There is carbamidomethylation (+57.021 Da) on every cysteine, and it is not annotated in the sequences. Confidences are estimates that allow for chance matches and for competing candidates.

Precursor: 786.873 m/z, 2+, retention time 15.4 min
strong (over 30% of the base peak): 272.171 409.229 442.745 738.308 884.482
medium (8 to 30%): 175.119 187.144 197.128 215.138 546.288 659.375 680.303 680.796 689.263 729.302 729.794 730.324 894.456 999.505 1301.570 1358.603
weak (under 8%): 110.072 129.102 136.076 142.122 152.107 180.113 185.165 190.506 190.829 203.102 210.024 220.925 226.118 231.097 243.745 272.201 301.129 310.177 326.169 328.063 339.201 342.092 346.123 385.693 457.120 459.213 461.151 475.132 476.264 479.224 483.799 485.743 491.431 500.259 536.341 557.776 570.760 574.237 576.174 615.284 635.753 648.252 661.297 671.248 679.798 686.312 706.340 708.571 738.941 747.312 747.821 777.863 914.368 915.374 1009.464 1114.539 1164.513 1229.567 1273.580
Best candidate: LTEDDDPQIHHPR
Confidence: near certain
Calculated monoisotopic mass: 1571.7328 Da
Organism: Homo sapiens
Interpreted peaks: y1 at 175.12 | y2 at 272.17 | y3 at 409.23 | y4 at 546.29 | y5 at 659.38 | y7 at 884.48 | y7^2 at 442.75 | y8 at 999.51 | y8^2 at 500.26 | y9 at 1114.54 | y9^2 at 557.78 | y10 at 1229.57 | y10^2 at 615.28 | y11 at 1358.60 | y11^2 at 679.80 | y12^2 at 730.32 | b2 at 215.14 | b4 at 459.21 | b5 at 574.24 | b6 at 689.26 | b8 at 914.37 | b10 at 1164.51 | b11 at 1301.57 | b2-H2O at 197.13 | b3-H2O at 326.17 | b6-H2O at 671.25 | a2 at 187.14 | a11 at 1273.58 | precursor-H2O^2 at 777.86 | internal-TE-CO at 203.10 | internal-PQ at 226.12 | internal-TE at 231.10 | internal-PQI at 339.20 | internal-TED at 346.12 | internal-TEDD at 461.15 | internal-EDDD at 475.13 | internal-PQIH at 476.26 | immonium H at 110.07

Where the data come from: Material from Homo sapiens was analysed. The sample was digested using trypsin. Precursor fragmentation: HCD.